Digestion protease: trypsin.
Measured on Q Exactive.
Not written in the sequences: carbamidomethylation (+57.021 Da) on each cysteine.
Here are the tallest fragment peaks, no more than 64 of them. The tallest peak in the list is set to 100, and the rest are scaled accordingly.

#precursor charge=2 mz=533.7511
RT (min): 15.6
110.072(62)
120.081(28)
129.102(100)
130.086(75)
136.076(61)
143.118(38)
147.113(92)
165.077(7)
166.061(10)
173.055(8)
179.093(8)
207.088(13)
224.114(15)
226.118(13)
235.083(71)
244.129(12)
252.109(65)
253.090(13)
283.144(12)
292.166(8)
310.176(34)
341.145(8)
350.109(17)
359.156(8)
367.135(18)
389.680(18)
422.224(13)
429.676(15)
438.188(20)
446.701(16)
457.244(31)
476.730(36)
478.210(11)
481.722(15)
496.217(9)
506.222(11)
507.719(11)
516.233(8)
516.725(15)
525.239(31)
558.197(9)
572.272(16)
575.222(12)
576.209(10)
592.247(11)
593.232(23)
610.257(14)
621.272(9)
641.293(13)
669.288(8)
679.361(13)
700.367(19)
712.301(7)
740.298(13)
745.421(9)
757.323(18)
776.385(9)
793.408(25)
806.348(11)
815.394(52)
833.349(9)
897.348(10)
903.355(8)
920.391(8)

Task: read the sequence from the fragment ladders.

The precursor m/z of 533.7511 at charge 2+ translates to a neutral mass of 1065.488 Da.

y series | from C-terminus | start H2O + H+ (19.018):
y1 147.113: +128.095 = K
y2 310.176: +163.063 = Y
y3 457.244: +147.068 = F
y4 572.272: +115.028 = D
y5 700.367: +128.095 = K
y6 815.394: +115.027 = D
From: last y ion; to: whole peptide (MH+); difference: 251.10 = a gap that could be H + N

b ions: N-terminus first, starting mass one proton (1.007):
b2 252.109: +251.102 = a gap that could be H + N
b3 367.135: +115.026 = D
b5 610.257: +243.122 = a gap that could be D + K, or R + S
b6 757.323: +147.066 = F
b7 920.391: +163.068 = Y
MH+ minus water minus the last b ion: 128.09 = K

Result: [gap 251.102]DKDFYK, incomplete where a mass is shown.

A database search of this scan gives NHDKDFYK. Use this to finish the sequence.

NH weighs 251.102, for the gap of 251.102.
Peptide mass: 1065.488 Da (calculated).

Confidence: very strong, 99%
Fragment ions: 110.072 imm H | 120.081 imm F | 129.102 y1-H2O | 130.086 y1-NH3 | 136.076 imm Y | 147.113 y1 | 224.114 a2 | 235.083 b2-NH3 | 244.129 internal DK | 252.109 b2 | 292.166 y2-H2O | 310.176 y2 | 350.109 b3-NH3 | 359.156 internal DKD | 367.135 b3 | 457.244 y3 | 476.730 y7²⁺ | 496.217 internal HDKD | 506.222 internal DKDF | 525.239 prec-NH3²⁺ | 572.272 y4 | 592.247 b5-H2O | 593.232 b5-NH3 | 610.257 b5 | 700.367 y5 | 740.298 b6-NH3 | 757.323 b6 | 815.394 y6 | 903.355 b7-NH3 | 920.391 b7